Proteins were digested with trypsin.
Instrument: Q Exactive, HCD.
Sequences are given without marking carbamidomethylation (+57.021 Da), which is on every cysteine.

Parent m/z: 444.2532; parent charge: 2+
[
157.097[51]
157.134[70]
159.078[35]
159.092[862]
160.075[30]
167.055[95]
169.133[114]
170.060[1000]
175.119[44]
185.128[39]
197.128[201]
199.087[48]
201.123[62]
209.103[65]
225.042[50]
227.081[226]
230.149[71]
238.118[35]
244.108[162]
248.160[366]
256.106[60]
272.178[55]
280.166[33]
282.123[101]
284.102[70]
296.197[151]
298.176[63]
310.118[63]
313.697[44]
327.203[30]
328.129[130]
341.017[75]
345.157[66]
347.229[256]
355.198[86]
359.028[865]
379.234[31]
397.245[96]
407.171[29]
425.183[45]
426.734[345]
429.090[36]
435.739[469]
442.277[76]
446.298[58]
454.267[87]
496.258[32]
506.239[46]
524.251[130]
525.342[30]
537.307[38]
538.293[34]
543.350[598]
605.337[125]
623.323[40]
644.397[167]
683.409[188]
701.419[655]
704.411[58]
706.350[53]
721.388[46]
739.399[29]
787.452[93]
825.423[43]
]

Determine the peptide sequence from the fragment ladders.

In neutral form, the 2+ precursor at m/z 444.2532 has a mass of 886.492 Da.

With water plus a proton (19.018) as the starting point, the y ladder from the C-terminus reads:
y2 248.160: +229.142 = possibly K + T
y3 347.229: +99.069 = V
y4 446.298: +99.069 = V
y5 543.350: +97.052 = P
y6 644.397: +101.047 = T
y7 701.419: +57.022 = G
Gap from the last y ion to MH+: 186.08 = W

Reading the b ions from the N-terminus, with a proton (1.007) as the start:
b2 244.108: +243.101 = possibly D + Q, or E + N, or G + W
b3 345.157: +101.049 = T

Partial sequence: WGTPVV(229.142 Da).

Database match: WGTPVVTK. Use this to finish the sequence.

229.142 Da is TK, whose residues add up to 229.143.
Whole peptide: calculated 886.491 Da, measured 886.492.

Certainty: 0.99
Interpreted peaks: 159.08: GT internal | 159.09: imm(W) | 169.13: PV-CO internal | 197.13: PV internal | 201.12: VT internal | 230.15: y2-H2O | 244.11: b2 | 248.16: y2 | 272.18: y5^2 | 280.17: TPV-H2O internal | 296.20: PVV internal | 298.18: TPV internal | 313.70: y6-H2O^2 | 345.16: b3 | 347.23: y3 | 355.20: GTPV internal | 397.25: TPVV internal | 435.74: precursor-NH3^2 | 446.30: y4 | 525.34: y5-H2O | 543.35: y5 | 644.40: y6 | 683.41: y7-H2O | 701.42: y7